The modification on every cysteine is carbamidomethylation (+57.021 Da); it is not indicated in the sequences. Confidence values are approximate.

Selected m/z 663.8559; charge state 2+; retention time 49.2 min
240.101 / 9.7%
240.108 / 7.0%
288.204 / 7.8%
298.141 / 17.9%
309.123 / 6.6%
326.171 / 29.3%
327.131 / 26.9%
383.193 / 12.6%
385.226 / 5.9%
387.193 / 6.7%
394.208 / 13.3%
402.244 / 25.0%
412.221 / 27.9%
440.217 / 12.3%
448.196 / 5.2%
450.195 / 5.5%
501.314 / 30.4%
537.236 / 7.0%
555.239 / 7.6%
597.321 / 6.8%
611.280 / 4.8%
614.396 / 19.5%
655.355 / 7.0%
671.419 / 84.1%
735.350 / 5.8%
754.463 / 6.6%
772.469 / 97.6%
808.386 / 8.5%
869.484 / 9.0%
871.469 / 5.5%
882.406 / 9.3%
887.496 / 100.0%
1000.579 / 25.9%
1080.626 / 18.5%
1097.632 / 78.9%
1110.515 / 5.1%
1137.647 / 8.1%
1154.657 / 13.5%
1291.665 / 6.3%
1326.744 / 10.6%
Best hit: DGAPVDTGLVNIR - confident, 99%
Molecular formula: C56H95N17O20; Calculated mass: 1325.6939 Da; Precursor mass error: +2.5 ppm; Intensity explained: 61%; Bond coverage: 8 of 12; Precursor neutral mass: 1325.697 Da; Stretches of unproven order: D1-G2, A3-V5, I12-R13
Annotation: {"288.204": "y(2)", "383.193": "internal APVD", "385.226": "y(3)-NH3", "402.244": "y(3)", "412.221": "a(5)", "440.217": "b(5)", "501.314": "y(4)", "537.236": "b(6)-H2O", "555.239": "b(6)", "614.396": "y(5)", "671.419": "y(6)", "754.463": "y(7)-H2O", "772.469": "y(7)", "808.386": "b(9)-H2O", "869.484": "y(8)-H2O", "887.496": "y(8)", "1137.647": "y(11)-NH3", "1154.657": "y(11)"}

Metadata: The sample: extract: PBS wash with protease inhibitors. Proteolysis was carried out with trypsin. Instrument of acquisition: timsTOF Pro.